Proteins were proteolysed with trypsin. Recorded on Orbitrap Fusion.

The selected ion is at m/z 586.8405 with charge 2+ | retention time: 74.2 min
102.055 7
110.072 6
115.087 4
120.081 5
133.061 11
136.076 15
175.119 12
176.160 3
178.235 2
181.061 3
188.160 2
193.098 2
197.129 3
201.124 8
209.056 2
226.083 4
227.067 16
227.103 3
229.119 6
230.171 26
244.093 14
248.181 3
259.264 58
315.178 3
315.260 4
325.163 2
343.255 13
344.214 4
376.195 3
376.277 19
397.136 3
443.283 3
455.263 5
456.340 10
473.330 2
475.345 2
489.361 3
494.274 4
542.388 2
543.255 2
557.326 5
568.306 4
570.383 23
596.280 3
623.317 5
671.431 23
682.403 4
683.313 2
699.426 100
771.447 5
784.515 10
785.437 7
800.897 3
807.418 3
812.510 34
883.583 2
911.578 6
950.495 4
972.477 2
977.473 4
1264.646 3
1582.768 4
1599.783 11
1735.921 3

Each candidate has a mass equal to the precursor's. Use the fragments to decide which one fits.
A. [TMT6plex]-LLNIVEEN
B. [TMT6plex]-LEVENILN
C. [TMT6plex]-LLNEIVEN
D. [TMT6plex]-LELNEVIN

C
For the b and y ions, the match counts are 5 for A, 2 for B, 7 for C and 3 for D.

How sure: 99%
Assigned peaks:
102.055 imm(E)
133.061 y1+
230.171 cleaved tag
244.093 y2-H2O+
315.260 a1+
343.255 b1+
456.340 b2+
542.388 a3+
570.383 b3+
671.431 a4+
682.403 b4-NH3+
699.426 b4+
784.515 a5+
812.510 b5+
883.583 a6+
911.578 b6+